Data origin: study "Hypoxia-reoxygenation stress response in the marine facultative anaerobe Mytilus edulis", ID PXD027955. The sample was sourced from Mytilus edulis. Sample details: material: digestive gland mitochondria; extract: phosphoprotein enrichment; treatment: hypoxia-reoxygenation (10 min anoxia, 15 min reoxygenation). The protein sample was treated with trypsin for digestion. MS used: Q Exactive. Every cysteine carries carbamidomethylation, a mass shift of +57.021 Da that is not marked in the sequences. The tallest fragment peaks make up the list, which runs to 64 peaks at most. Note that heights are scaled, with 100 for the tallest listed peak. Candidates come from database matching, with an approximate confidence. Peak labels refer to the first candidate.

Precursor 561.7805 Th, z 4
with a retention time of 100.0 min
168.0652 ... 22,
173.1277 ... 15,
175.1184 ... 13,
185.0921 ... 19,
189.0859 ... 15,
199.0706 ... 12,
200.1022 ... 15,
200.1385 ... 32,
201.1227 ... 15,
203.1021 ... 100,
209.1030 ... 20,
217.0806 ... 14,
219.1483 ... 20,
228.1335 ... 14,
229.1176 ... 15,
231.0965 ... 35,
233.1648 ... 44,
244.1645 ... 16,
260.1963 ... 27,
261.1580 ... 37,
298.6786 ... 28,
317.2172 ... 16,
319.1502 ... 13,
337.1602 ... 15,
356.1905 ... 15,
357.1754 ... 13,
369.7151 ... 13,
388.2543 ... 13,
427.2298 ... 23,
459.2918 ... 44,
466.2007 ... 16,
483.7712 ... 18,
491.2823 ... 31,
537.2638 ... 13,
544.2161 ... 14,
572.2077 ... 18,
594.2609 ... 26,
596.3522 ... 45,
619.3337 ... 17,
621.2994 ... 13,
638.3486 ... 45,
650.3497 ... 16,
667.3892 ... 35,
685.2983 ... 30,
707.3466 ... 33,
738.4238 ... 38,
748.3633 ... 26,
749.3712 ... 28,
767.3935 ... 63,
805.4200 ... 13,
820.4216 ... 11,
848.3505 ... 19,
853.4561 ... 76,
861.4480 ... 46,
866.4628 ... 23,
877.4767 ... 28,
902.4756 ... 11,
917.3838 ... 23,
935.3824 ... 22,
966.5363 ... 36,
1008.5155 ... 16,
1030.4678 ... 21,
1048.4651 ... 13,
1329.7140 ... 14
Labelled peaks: 260.1963 is y(2) +LK, 388.2543 is y(3) +Q, 459.2918 is y(4) +A, 596.3522 is y(5) +H, 298.6786 is y(5)++, 667.3892 is y(6) +A, 738.4238 is y(7) +A, 369.7151 is y(7)++, 853.4561 is y(8) +D, 427.2298 is y(8)++, 966.5363 is y(9) +L, 483.7712 is y(9)++, 1329.7140 is y(12) +YSL, 231.0965 is b(2) +TE, 203.1021 is a(2), 337.1602 is internal HAQ
Best match: TESEM[Oxidation]AHLYSLLDAAHAQLK (0.99)
Modified residues: oxidation on M5
Monoisotopic mass: 2243.0892 Da
Precursor mass error: +1.6 ppm
Bonds covered: 10 of 19
Organism: Mytilus edulis
Neutral mass: 2243.093 Da